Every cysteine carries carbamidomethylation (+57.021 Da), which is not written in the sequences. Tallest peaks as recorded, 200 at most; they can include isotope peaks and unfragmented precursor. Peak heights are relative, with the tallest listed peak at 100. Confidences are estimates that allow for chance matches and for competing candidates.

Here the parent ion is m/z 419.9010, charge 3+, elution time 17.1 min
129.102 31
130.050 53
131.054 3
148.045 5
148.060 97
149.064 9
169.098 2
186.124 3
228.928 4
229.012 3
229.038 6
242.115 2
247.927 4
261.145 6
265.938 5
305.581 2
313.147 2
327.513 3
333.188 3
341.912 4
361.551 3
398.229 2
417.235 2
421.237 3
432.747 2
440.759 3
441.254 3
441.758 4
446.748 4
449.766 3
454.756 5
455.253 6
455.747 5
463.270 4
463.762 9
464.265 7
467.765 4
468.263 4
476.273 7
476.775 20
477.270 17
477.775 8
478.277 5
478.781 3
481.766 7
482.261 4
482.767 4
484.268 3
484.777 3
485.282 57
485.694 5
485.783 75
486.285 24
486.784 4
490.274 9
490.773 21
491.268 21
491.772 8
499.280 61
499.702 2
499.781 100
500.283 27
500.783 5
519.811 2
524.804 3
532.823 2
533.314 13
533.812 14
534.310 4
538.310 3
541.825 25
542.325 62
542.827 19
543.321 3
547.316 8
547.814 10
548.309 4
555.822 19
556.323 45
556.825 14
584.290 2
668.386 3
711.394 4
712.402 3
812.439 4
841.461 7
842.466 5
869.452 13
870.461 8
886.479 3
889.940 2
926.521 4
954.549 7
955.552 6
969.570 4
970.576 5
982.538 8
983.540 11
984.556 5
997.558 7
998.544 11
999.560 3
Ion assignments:
148.060 → y1
261.145 → y2
186.124 → b2
926.521 → b9
463.762 → b9 2+
997.558 → b10
499.280 → b10 2+
555.822 → b11 2+
130.050 → y1-H2O
169.098 → b2-NH3
668.386 → b6-NH3
454.756 → b9-H2O 2+
455.253 → b9-NH3 2+
490.274 → b10-H2O 2+
242.115 → PGS internal
131.054 → y1-H2O isotope
149.064 → y1 isotope
464.265 → b9 2+ isotope
Peptide call: KGTKNRPGSALE 90%
Monoisotopic mass: 1256.6837 Da; Precursor mass error: -2.0 ppm; Intensity explained: 26%; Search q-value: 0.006; Order not shown by the fragments: K1-G2, T3-S9

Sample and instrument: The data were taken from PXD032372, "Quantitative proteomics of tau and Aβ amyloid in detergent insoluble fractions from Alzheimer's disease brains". The sample under study is from Homo sapiens. The sample: material: frontal cortex; clinical group: Alzheimer's disease. Proteins were subjected to digestion with Lys-N. The spectra come from Orbitrap Eclipse, and fragmentation was by HCD.